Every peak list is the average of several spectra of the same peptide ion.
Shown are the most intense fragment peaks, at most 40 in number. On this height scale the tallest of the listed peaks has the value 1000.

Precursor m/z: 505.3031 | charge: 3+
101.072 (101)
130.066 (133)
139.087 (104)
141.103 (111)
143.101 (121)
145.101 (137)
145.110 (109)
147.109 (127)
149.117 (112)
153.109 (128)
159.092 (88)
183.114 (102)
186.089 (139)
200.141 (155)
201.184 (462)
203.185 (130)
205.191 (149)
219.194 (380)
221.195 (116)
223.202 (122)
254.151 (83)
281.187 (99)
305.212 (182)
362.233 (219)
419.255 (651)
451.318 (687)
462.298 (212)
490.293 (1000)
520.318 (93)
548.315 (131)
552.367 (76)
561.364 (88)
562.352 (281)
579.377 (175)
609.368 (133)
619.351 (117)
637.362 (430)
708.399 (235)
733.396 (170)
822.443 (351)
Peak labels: 101.072 -> immonium Q, 186.089 -> int(AN), 305.212 -> tag ion, 419.255 -> b1, 451.318 -> y1, 462.298 -> a2, 490.293 -> b2, 561.364 -> y2-H2O, 562.352 -> y2-NH3, 579.377 -> y2, 609.368 -> a3, 619.351 -> b3-H2O, 637.362 -> b3, 708.399 -> b4, 822.443 -> b5
Suggested sequence: (itraq8)-NAFANLQK(itraq8)
Match probability: 99%
PTMs: an iTRAQ 8-plex tag on the N-terminus and an iTRAQ 8-plex tag on K8
Intensity explained: 57%
Bond coverage: 7 of 7
From protein: PTS system glucose-specific EIICB component (ptsG, P69786)
Organism: Escherichia coli

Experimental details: The sample comes from Escherichia coli. The fragmentation method was HCD.